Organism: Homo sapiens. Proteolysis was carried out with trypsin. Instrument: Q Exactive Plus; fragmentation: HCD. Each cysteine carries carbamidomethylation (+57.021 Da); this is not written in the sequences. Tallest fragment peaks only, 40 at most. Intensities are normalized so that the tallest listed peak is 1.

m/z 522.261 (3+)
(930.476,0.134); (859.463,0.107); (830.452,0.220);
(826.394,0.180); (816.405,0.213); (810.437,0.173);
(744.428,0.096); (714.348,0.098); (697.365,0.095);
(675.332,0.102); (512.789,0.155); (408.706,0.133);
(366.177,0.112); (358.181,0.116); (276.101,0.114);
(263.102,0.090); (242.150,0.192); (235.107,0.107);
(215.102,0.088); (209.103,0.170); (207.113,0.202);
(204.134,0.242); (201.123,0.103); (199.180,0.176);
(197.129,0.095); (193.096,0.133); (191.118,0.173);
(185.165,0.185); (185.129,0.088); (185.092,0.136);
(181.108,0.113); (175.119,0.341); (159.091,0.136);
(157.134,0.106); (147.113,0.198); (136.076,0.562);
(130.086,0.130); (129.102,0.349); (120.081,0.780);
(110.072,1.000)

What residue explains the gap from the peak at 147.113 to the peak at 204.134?
Taking the difference yields 57.021, in agreement with glycine (G), residue mass 57.021.

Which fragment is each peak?
y1 (147.113), y2 (204.134), y6^2 (366.177), y12^2 (714.348), b2 (209.103), b6 (697.365), y1-18 (129.102), y1-17 (130.086), b7-18 (816.405), b7-18^2 (408.706), a2 (181.108), int. AL-28 (157.134), int. AL (185.129), int. DF-28 (235.107), int. DF (263.102), Imm-H (110.072), Imm-F (120.081)

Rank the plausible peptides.
HALDFIHHFNEGK (99%)